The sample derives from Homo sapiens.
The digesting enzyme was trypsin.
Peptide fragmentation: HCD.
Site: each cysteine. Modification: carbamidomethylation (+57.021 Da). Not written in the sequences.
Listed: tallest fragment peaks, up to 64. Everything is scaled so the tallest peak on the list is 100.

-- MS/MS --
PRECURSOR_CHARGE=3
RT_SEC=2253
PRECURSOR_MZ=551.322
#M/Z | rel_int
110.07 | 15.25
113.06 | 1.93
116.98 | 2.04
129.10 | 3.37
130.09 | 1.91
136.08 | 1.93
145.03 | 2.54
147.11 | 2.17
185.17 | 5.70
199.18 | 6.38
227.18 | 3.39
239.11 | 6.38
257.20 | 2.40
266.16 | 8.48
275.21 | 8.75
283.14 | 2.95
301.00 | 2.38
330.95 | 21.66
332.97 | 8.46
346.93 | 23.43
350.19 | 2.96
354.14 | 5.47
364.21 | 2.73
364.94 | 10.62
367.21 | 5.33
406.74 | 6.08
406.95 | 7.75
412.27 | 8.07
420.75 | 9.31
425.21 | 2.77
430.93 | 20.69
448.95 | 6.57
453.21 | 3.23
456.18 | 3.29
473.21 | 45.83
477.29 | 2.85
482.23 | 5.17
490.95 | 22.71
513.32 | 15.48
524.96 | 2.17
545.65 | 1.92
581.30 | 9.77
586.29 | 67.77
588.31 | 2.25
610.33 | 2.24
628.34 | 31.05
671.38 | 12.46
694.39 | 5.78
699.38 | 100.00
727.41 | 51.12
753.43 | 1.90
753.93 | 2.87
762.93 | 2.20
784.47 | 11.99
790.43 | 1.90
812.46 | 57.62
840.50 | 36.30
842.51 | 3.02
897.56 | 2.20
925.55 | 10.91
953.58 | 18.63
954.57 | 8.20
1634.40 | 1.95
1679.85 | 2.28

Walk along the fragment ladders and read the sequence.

The 3+ precursor ion, m/z 551.322, has neutral mass 1650.944 Da.

With water plus a proton (19.018) as the starting point, the y ladder from the C-terminus reads:
y1 147.11: +128.09 = K
y2 275.21: +128.10 = K
y3 412.27: +137.06 = H
y4 513.32: +101.05 = T
y5 628.34: +115.02 = D
y6 727.41: +99.07 = V
y7 840.50: +113.09 = L/I
y8 953.58: +113.08 = L/I
Whole peptide (MH+) minus the last y ion: 698.37 = residues left unassigned

Reading from the N-terminal end, the b series starts at a proton (1.007):
b? 473.21: +472.20 = residues left unassigned
b? 586.29: +113.08 = L/I
b? 699.38: +113.09 = L/I
b? 812.46: +113.08 = L/I
b? 925.55: +113.09 = L/I

That gives <472.20>LLLLVDTHKK; these steps do not settle the rest. Mass does not tell L from I, so L stands for either.

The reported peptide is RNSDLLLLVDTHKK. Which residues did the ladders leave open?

- RNSD: calculated 472.203, observed 472.20
Total: 1650.942 Da calculated, 1650.944 Da from the precursor.

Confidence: very strong
Peak annotations: 147.11: y1; 275.21: y2; 412.27: y3; 513.32: y4; 628.34: y5; 727.41: y6; 364.21: y6^2+; 840.50: y7; 420.75: y7^2+; 953.58: y8; 477.29: y8^2+; 473.21: b4; 586.29: b5; 699.38: b6; 350.19: b6^2+; 812.46: b7; 406.74: b7^2+; 925.55: b8; 753.43: b13^2+; 129.10: y1-18; 130.09: y1-17; 257.20: y2-18; 610.33: y5-18; 456.18: b4-17; 671.38: a6; 784.47: a7; 199.18: int LL-28; 227.18: int LL; 239.11: int TH; 266.16: int HK; 354.14: int DTH; 367.21: int THK; 453.21: int VDTH; 482.23: int DTHK; 110.07: H immonium; 753.93: b13^2+ iso1